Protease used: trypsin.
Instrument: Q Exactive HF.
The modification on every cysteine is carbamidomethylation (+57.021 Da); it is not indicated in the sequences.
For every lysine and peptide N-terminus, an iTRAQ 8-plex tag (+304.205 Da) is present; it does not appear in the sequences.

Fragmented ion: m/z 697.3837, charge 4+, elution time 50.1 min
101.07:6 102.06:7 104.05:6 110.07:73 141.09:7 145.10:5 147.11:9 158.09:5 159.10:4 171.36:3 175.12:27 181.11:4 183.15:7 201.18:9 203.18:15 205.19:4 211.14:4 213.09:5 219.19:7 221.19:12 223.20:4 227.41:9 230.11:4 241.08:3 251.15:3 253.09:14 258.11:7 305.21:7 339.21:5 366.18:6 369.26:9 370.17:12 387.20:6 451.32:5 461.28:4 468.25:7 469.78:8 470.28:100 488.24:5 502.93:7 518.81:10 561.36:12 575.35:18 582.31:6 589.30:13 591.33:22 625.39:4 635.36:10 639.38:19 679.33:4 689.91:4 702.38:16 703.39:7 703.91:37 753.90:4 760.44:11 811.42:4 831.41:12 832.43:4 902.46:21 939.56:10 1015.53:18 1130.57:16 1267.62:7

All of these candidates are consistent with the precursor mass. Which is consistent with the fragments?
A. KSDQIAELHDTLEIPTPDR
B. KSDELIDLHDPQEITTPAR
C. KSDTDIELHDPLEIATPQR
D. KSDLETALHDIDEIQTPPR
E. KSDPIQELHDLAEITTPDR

KSDPIQELHDLAEITTPDR, candidate E.

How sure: almost certain
Annotated peaks:
470.28 b3++
110.07 immonium H
703.91 b7++
175.12 y1
591.33 b10+++
902.46 y8
639.38 b6++
1015.53 y9
575.35 b5++
702.38 y6
1130.57 y10
253.09 internal HD
589.30 y5
831.41 y7
370.17 y3-NH3
760.44 b8++
939.56 b3
518.81 b4++
369.26 b1++
102.06 immonium E
1267.62 y11
468.25 internal PIQE
305.21 tag ion
258.11 internal QE
183.15 internal PI-CO
387.20 y3
101.07 immonium Q
213.09 internal DP
488.24 y4
158.09 y1-NH3
211.14 internal PI
461.28 b3-H2O++
251.15 internal LH